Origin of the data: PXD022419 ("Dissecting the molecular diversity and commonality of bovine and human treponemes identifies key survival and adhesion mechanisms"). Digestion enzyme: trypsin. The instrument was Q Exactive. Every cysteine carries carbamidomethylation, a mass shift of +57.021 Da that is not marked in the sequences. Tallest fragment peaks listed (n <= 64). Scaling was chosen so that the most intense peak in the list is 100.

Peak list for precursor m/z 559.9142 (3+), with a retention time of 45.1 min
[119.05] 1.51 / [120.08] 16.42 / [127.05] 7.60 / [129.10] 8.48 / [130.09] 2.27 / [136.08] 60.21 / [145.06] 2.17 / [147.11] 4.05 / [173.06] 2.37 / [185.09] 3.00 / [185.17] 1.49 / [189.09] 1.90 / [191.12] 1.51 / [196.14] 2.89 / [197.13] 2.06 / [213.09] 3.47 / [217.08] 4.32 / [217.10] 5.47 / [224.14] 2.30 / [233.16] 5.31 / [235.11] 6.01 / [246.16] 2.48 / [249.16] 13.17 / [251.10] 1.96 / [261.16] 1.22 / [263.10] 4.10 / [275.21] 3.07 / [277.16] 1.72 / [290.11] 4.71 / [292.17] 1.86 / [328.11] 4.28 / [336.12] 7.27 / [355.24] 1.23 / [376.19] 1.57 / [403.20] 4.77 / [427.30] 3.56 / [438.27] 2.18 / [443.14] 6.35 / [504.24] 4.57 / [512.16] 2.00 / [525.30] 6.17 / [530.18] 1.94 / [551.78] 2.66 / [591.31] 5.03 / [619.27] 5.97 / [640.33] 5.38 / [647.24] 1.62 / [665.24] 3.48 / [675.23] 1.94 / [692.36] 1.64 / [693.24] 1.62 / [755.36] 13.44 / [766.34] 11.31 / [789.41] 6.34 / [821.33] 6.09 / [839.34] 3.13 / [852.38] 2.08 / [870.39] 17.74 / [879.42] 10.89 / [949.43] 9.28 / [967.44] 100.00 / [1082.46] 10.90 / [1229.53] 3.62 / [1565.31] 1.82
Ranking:
#1 GDYIFDPDDDSYKK: 0.99
Modifications: none; Elemental formula: C75H104N16O28; Theoretical neutral mass: 1676.7206 Da; Precursor mass error: +0.1 ppm; Intensity explained: 74%; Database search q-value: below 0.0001; Source protein: Lipoprotein (FUT82_15535, A0AAE6IW82); Order taken from the database: G1-D2
Fragment assignments: Imm-F = 120.08, y1-H2O+ = 129.10, y1-NH3+ = 130.09, Imm-Y = 136.08, a2+ = 145.06, y1+ = 147.11, b2+ = 173.06, internal DP-CO = 185.09, internal DP = 213.09, internal IF-CO = 233.16, internal FD-CO = 235.11, internal YI-CO = 249.16, internal SY = 251.10, internal IF = 261.16, internal FD = 263.10, y2+ = 275.21, internal YI = 277.16, internal YK = 292.17, internal DPD = 328.11, b3+ = 336.12, internal IFD = 376.19, y3+ = 438.27, internal DPDD = 443.14, y4+ = 525.30, internal PDDDS = 530.18, y5+ = 640.33, internal PDDDSY = 693.24, y6+ = 755.36, y7-H2O+ = 852.38, y7+ = 870.39, y8-H2O+ = 949.43, y8+ = 967.44, y9+ = 1082.46, y10+ = 1229.53